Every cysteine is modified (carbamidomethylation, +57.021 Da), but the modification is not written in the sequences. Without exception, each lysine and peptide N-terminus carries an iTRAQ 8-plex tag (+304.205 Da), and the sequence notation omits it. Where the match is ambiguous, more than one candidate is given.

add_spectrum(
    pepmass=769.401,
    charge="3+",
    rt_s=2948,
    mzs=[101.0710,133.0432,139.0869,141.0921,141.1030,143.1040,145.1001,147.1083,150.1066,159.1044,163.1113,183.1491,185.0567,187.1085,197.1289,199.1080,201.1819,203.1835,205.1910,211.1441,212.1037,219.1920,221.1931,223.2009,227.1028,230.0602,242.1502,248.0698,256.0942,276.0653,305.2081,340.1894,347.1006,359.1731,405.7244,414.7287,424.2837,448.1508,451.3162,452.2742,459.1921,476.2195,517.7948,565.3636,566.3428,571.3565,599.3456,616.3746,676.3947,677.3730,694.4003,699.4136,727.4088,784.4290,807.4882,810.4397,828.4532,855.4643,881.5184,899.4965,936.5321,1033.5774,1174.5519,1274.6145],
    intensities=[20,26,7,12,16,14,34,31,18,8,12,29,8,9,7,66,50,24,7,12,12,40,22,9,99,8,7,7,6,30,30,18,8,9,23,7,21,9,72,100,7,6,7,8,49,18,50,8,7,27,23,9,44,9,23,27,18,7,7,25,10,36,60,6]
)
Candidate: FFQTACDVPELQDK
Posterior probability: 99%
Could also be: none found
Theoretical neutral mass: 2305.1874 Da | Explained intensity: 63% | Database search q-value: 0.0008 | Stretches of unproven order: C6-D7
Peak assignments:
y1: 451.3162
y2: 566.3428
y3: 694.4003
y4: 807.4882
y5: 936.5321
y6: 1033.5774
b1: 452.2742
b2: 599.3456
b3: 727.4088
b4: 828.4532
b5: 899.4965
b7: 1174.5519
y3-H2O: 676.3947
y3-NH3: 677.3730
b4-H2O: 810.4397
a1: 424.2837
a2: 571.3565
a3: 699.4136
int. VP: 197.1289
int. PE-CO: 199.1080
int. PE: 227.1028
int. LQ: 242.1502
int. CD-CO: 248.0698
int. CD: 276.0653
int. ACD: 347.1006
int. TACD: 448.1508
imm. Q: 101.0710
imm. C(cam): 133.0432

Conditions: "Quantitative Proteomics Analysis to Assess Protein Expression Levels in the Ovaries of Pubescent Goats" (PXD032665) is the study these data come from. The sample analysed here came from Capra hircus. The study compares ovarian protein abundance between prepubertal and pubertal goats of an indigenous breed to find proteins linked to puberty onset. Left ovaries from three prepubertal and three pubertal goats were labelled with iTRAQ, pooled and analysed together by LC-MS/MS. Experimental condition: strain: Anhui white goat; material: ovary; itraq mix: prepubertal and pubertal ovaries. The peptides come from proteins digested with trypsin. MS instrument: Q Exactive HF.